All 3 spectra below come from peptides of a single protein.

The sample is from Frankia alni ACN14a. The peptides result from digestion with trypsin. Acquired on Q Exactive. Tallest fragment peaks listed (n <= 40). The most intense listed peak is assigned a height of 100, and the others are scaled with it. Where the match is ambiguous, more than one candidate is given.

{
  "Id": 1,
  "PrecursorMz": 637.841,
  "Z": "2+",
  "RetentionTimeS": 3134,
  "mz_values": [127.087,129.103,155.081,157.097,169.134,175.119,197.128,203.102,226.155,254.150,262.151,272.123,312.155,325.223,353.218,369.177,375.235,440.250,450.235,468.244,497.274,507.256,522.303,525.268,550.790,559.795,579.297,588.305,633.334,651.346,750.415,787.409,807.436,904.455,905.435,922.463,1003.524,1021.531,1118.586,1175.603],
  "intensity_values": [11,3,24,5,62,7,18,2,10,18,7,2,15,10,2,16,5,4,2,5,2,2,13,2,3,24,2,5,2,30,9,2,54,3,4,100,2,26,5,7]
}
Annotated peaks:
ion	m/z
y1	175.119
y2	262.151
y3	375.235
y4	522.303
y5	651.346
y6	750.415
y7	807.436
y8	922.463
y9	1021.531
y10	1118.586
y10(2+)	559.795
y11	1175.603
y11(2+)	588.305
b2	157.097
b3	254.150
b4	353.218
b5	468.244
b6	525.268
y5-18	633.334
y8-18	904.455
y8-17	905.435
y9-18	1003.524
y10-18(2+)	550.790
y11-18(2+)	579.297
b5-18	450.235
b6-18	507.256
a2	129.103
a3	226.155
a4	325.223
a5	440.250
a6	497.274
GP-28 internal	127.087
GP internal	155.081
PV-28 internal	169.134
PV internal	197.128
VDG internal	272.123
PVD internal	312.155
GPVD internal	369.177
Leading candidate: VGPVDGVEFLSR
Confidence: very high, 99%

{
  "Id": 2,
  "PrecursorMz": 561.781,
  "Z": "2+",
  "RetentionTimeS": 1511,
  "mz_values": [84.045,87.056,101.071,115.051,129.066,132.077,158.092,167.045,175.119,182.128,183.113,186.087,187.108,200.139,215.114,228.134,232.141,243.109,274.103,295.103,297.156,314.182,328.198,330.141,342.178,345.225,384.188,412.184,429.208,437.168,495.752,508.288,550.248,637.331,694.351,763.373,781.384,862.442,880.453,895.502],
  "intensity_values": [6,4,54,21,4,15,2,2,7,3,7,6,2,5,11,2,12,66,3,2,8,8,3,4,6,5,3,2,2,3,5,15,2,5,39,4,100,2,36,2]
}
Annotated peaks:
ion	m/z
y1	175.119
y2	232.141
y3	345.225
y4	508.288
y5	637.331
y6	694.351
y7	781.384
y8	880.453
b2	115.051
b3	243.109
b4	342.178
b5	429.208
y1-17	158.092
y3-17	328.198
y7-18	763.373
y8-18	862.442
y9-18(2+)	495.752
b5-17	412.184
a2	87.056
a3	215.114
a4	314.182
GQ internal	186.087
VS internal	187.108
QV-28 internal	200.139
QV internal	228.134
SGE internal	274.103
SGEY internal	437.168
Imm-E-18	84.045
Imm-Q	101.071
Leading candidate: GGQVSGEYLGR
Confidence: very high, 99%

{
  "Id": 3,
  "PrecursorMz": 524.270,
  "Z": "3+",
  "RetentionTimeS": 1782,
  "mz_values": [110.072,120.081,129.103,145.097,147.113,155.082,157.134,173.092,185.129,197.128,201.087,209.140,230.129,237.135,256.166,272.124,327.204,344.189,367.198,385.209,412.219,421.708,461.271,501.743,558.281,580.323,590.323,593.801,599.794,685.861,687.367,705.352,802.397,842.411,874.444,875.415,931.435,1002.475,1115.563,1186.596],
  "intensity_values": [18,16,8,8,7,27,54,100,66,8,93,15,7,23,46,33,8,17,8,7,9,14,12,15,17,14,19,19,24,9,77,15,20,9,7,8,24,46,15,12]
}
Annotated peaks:
ion	m/z
y1	147.113
y4	461.271
y6	687.367
y6(2+)	344.189
y7	802.397
y8	931.435
y9	1002.475
y9(2+)	501.743
y10	1115.563
y10(2+)	558.281
y11	1186.596
y11(2+)	593.801
y13(2+)	685.861
b2	201.087
b3	272.124
b4	385.209
y1-18	129.103
b4-18	367.198
a2	173.092
AL-28 internal	157.134
AL internal	185.129
ALA internal	256.166
PEGK internal	412.219
Leading candidate: AEALALAEDPEGKEK
Confidence: very high, 99%

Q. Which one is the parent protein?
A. O-succinylbenzoate--CoA ligase (OSB-CoA synthetase) (O-succinylbenzoyl-CoA synthetase) (FRAAL1950, Q0RPD3).

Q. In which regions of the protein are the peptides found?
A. VGPVDGVEFLSR (109-120), AEALALAEDPEGKEK (121-135), GGQVSGEYLGR (356-366).

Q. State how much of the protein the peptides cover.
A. They cover 8% of the protein, 38 of its 499 residues.